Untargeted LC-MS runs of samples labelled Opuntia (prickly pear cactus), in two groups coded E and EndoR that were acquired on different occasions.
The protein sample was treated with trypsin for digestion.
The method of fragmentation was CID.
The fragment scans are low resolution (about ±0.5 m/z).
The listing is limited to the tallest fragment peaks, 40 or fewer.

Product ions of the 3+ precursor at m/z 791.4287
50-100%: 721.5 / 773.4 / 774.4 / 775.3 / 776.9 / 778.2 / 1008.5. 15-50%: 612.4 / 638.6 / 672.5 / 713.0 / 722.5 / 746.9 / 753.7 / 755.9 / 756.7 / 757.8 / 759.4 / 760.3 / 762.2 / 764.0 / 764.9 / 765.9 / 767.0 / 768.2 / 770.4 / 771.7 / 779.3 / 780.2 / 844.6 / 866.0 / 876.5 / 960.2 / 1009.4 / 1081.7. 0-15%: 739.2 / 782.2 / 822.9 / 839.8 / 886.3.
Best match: IPFPFFTAIDSLFHEGVPLPK (prob. 90%)
Modifications: none; Calculated mass: 2371.2616 Da; Cleavages seen: 6 of 20; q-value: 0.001
Labelled peaks:
- 612.4: y11^2+
- 672.5: y18^3+
- 762.2: y14^2+
- 876.5: y8
- 886.3: y16^2+
- 1008.5: b18^2+ or y18^2+
- 1081.7: y19^2+